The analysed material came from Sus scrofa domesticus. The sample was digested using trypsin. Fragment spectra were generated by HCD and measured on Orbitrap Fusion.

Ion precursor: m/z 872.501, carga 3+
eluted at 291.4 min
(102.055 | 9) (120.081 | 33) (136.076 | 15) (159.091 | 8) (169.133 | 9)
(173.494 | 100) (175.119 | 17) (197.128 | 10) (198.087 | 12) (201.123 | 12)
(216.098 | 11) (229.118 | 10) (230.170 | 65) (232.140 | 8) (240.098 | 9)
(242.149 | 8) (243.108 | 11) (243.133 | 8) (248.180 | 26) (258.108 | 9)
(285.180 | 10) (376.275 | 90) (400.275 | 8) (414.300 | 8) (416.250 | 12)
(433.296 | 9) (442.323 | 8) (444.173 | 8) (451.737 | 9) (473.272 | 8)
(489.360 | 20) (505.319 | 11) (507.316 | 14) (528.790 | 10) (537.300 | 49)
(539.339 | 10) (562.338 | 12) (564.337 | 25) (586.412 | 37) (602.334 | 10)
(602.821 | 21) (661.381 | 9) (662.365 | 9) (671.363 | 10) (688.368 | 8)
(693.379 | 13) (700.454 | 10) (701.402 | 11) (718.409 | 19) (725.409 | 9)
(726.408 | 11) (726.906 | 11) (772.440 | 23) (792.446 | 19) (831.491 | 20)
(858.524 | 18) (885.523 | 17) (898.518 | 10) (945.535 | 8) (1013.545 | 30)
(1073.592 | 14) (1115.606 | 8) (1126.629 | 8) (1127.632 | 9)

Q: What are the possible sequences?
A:
1. [TMT6plex]-AVFNGLNQMIVVELGTNPLK[TMT6plex], 99%

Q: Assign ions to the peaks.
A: y1 = 376.275, y2 = 489.360, y3 = 586.412, y4 = 700.454, y6 = 858.524, y19^3+ = 772.440, b2 = 400.275, b4 = 661.381, b5 = 718.409, b6 = 831.491, b7 = 945.535, b8 = 1073.592, immonium E = 102.055, immonium F = 120.081, whole tag = 230.170